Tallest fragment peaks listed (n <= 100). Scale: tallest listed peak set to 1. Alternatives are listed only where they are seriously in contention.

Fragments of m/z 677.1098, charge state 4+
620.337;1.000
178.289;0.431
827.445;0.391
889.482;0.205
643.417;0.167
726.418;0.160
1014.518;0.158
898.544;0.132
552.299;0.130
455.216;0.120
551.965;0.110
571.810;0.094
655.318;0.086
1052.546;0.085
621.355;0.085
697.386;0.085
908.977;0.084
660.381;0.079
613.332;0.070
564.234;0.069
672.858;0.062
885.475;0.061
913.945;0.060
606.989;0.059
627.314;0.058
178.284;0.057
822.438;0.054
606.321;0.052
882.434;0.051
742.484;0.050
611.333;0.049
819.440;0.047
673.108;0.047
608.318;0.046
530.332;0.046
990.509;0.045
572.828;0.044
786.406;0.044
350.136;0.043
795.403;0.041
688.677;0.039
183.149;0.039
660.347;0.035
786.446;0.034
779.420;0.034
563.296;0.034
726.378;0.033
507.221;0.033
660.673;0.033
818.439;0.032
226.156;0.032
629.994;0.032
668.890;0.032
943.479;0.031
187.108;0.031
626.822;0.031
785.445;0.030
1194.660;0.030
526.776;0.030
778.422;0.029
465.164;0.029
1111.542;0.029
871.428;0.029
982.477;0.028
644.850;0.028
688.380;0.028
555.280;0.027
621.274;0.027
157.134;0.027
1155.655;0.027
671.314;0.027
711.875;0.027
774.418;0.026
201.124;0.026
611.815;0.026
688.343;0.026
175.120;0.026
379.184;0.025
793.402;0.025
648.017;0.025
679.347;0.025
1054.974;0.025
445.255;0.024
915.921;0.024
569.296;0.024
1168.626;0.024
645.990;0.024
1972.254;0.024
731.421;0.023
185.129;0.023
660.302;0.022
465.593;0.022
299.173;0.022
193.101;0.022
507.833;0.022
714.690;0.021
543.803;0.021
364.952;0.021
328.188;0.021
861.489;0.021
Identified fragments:
175.120 → y1
328.188 → int. DVL
526.776 → b8^2+
530.332 → y4
551.965 → y13^3+
552.299 → y13^3+ isotope
606.321 → y14^3+
613.332 → b5
620.337 → y10-NH3^2+
643.417 → y5
644.850 → y20^4+
655.318 → b15^3+
660.673 → y15^3+
672.858 → precursor-NH3^4+
673.108 → precursor-NH3^4+ isotope
688.343 → b16^3+
688.380 → y11-H2O^2+
688.677 → b16^3+ isotope
697.386 → y11^2+
726.418 → b6
742.484 → y6
818.439 → y13-H2O^2+
827.445 → y13^2+
861.489 → a7
889.482 → b7
908.977 → y14^2+
913.945 → b14^2+
982.477 → b15^2+
990.509 → y15^2+
1052.546 → b8
1155.655 → y9
Candidate peptides:
1. ERDVLLYYPYHTFEHVLELLR 0.99
Modifications: none; Elemental formula: C128H189N31O34; Monoisotopic mass: 2704.4013 Da; Cleavages seen: 12 of 20; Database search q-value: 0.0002; Protein: Polyphosphate kinase (ppk, P0A7B2); Protein positions: 338-358; Species: Escherichia coli; Neutral mass: 2704.410 Da; Residues whose order the peaks leave open: R2-L5, P9-Y10, H11-T12, F13-E14, E18-L20

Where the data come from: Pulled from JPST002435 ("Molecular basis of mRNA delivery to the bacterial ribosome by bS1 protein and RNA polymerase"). The biological source of the sample is Escherichia coli. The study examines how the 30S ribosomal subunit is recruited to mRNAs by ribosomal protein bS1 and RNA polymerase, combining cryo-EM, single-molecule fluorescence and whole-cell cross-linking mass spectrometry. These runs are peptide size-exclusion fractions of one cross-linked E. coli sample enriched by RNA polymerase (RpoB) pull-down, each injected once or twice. Recorded for this sample: fraction: peptide SEC fraction 8. Peptides were generated by digestion with trypsin. Acquisition: HCD on Orbitrap Fusion Lumos.